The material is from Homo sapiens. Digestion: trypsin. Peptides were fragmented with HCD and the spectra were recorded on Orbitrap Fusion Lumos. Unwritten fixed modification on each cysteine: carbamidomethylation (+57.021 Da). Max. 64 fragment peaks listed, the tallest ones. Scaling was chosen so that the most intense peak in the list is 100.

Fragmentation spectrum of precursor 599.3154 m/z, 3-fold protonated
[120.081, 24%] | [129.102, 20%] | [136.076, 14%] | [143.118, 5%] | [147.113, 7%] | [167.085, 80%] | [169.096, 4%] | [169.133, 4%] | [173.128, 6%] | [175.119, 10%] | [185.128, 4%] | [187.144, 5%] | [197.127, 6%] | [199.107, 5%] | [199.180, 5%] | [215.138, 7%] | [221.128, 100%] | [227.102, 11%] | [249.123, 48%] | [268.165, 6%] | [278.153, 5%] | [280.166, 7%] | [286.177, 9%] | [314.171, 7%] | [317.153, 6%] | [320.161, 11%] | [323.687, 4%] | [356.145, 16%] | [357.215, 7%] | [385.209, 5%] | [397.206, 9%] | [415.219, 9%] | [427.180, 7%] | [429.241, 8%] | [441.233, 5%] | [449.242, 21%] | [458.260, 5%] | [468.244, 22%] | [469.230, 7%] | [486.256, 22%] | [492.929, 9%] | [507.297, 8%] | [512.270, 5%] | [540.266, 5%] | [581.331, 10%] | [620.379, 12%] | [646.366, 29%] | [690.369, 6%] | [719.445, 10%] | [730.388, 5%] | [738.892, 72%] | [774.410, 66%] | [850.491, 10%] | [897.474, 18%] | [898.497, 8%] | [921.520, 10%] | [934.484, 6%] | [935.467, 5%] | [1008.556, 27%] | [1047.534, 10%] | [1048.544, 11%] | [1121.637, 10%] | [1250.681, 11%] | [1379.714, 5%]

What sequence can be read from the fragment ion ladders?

A neutral mass of 1794.924 Da follows from the precursor at m/z 599.3154 with charge 3+.

The y series is read from the C-terminus and starts from water plus a proton (19.018):
y1 147.113: +128.095 = K
y2 278.153: +131.040 = M
y4 507.297: +229.144 = possibly K + T (order not shown)
y5 620.379: +113.082 = L/I
y6 719.445: +99.066 = V
y7 850.491: +131.046 = M
y8 921.520: +71.029 = A
y9 1008.556: +87.036 = S
y10 1121.637: +113.081 = L/I
y11 1250.681: +129.044 = E
y12 1379.714: +129.033 = E
MH+ - last y ion: 416.22 = a stretch that the mass alone does not identify

The b-ion series, read from the N-terminus, with a start of 1.007 (one proton):
b2 249.123: +248.116 = possibly F + T (order not shown)
b3 320.161: +71.038 = A

Given the precursor mass, the b ion at 320.161 and the y ion at 1379.714 break bonds that are 97.06 apart: P

That gives <248.116>APEELSAMVL<229.144>MK; these steps do not settle the rest. I and L are not distinguished.

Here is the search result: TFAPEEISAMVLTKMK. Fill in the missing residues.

248.116 Da is TF, whose residues add up to 248.116.
229.144 Da is TK, whose residues add up to 229.143.
Total: 1794.926 Da calculated, 1794.924 Da from the precursor.

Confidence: 99%
Peak assignments:
221.128 a2
738.892 y13++
774.410 y14++
249.123 b2
1008.556 y9
120.081 imm. F
129.102 y1-H2O
356.145 int. PEE
620.379 y5
227.102 int. PE
320.161 b3
1250.681 y11
1121.637 y10
719.445 y6
921.520 y8
850.491 y7
492.929 y13+++
507.297 y4
469.230 int. PEEI
147.113 y1
215.138 int. LT
427.180 int. APEE
197.127 int. LT-H2O
690.369 y12++
278.153 y2
1379.714 y12
199.107 int. PE-CO
730.388 y13-NH3++
187.144 int. LT-CO
169.096 int. AP